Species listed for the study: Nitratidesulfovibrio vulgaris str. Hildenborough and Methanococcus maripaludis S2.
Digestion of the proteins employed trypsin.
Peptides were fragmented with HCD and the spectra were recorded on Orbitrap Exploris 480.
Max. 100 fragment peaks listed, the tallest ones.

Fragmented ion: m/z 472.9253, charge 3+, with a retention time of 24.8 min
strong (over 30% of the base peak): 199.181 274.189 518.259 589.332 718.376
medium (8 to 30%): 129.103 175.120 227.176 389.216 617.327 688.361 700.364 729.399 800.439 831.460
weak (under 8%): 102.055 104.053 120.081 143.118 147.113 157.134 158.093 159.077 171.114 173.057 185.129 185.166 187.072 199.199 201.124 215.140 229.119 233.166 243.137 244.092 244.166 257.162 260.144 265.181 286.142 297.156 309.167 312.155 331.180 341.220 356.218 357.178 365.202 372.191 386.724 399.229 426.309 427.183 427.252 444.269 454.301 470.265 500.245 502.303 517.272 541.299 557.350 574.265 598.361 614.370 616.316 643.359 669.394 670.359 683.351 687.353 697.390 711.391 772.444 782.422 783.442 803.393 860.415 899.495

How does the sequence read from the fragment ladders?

Given a precursor m/z of 472.9253 and a charge of 3+, the neutral mass equals 1415.754 Da.

y ladder as read from the C-terminus, with water plus a proton (19.018) as the base:
y1 175.120: +156.102 = R
y2 274.189: +99.069 = V
y3 389.216: +115.027 = D
y4 518.259: +129.043 = E
y5 617.327: +99.068 = V
y6 688.361: +71.034 = A
y7 803.393: +115.032 = D
y8 860.415: +57.022 = G
Last y -> MH+ (whole peptide): 556.35 = an open gap

We read the b series from the N-terminus, starting from a proton (1.007):
b2 260.144: +259.137 = maybe K + M; order not shown
b3 331.180: +71.036 = A
b4 444.269: +113.089 = L/I
b5 557.350: +113.081 = L/I
b6 614.370: +57.020 = G
b7 729.399: +115.029 = D
b8 800.439: +71.040 = A

These singly charged ions give only part of the sequence: (259.137 Da)ALLGDAVEDVR. L stands for leucine or isoleucine, which have the same mass.

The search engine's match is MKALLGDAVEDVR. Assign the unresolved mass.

MK accounts for the 259.137 gap (calc. 259.135).
Its calculated mass is 1415.744 Da, and the precursor gives 1415.754.

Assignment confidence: 99%
Ion assignments:
ion	m/z
y1 +R	175.120
y2 +V	274.189
y3 +D	389.216
y4 +E	518.259
y5 +V	617.327
y5++	309.167
y6 +A	688.361
y7 +D	803.393
y8 +G	860.415
y12++	643.359
b2 +MK	260.144
b3 +A	331.180
b4 +L	444.269
b5 +L	557.350
b6 +G	614.370
b7 +D	729.399
b7++	365.202
b8 +A	800.439
y1-NH3	158.093
y2-NH3	257.162
y3-NH3	372.191
y4-H2O	500.245
y6-H2O	670.359
b7-H2O	711.391
b8-H2O	782.422
a8	772.444
internal-LG-CO	143.118
internal-AL-CO	157.134
internal-DA-CO	159.077
internal-LG	171.114
internal-GD	173.057
internal-AL	185.129
internal-DA	187.072
internal-VE-CO	201.124
internal-VE	229.119
internal-GDA	244.092
internal-LGD	286.142
internal-LGDA	357.178
internal-LLGD	399.229
internal-KALL	426.309
imm. E	102.055
imm. M	104.053
Apparently also in the isolation window: LLESLDVR, 2+, precursor 472.78. Ions: b2 227.176, b3 356.218, y4 502.303, y5 589.332, y6 718.376, y7 831.460